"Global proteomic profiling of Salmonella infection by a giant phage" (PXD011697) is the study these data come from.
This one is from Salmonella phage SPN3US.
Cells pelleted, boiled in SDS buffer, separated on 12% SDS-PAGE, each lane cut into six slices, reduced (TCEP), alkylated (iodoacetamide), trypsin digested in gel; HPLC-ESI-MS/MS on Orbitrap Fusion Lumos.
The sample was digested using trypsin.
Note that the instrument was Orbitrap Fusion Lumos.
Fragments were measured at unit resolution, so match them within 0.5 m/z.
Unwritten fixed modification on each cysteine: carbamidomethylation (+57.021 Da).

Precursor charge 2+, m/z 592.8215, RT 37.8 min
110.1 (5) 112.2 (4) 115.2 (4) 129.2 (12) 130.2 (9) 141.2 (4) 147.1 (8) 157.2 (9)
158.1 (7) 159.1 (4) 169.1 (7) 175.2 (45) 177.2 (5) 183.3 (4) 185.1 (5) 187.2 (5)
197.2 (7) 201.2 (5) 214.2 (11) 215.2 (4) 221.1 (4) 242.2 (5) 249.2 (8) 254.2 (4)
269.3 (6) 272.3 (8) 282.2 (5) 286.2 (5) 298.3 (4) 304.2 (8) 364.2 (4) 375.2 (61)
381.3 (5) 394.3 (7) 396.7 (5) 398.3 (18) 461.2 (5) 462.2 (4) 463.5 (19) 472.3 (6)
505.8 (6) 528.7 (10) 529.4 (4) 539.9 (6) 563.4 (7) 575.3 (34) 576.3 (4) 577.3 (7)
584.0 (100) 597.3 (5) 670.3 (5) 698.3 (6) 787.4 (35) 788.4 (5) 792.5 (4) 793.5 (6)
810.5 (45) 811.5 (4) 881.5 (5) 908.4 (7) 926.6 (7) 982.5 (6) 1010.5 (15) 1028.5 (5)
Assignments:
| m/z | ion |
|---|---|
| 584.0 | precursor-H2O^2 |
| 375.2 | y3 |
| 810.5 | b7 |
| 175.2 | y1 |
| 787.4 | y7 |
| 463.5 | y8-H2O^2 |
| 398.3 | b3 |
| 1010.5 | b9 |
| 214.2 | a2 |
| 528.7 | y9^2 |
| 157.2 | y1-H2O |
| 304.2 | y2 |
| 926.6 | y8-NH3 |
| 577.3 | y5 |
| 394.3 | y7^2 |
| 793.5 | b7-NH3 |
| 286.2 | y2-H2O |
| 881.5 | b8 |
| 381.3 | b3-NH3 |
| 242.2 | b2 |
| 788.4 | y7+i |
| 792.5 | b7-H2O |
| 811.5 | b7+i |
Candidate: QIRPLSDAER (99%)
Precursor mass error: -2.1 ppm; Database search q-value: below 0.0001; Observed mass: 1183.628 Da; Stretches of unproven order: P4-L5, S6-D7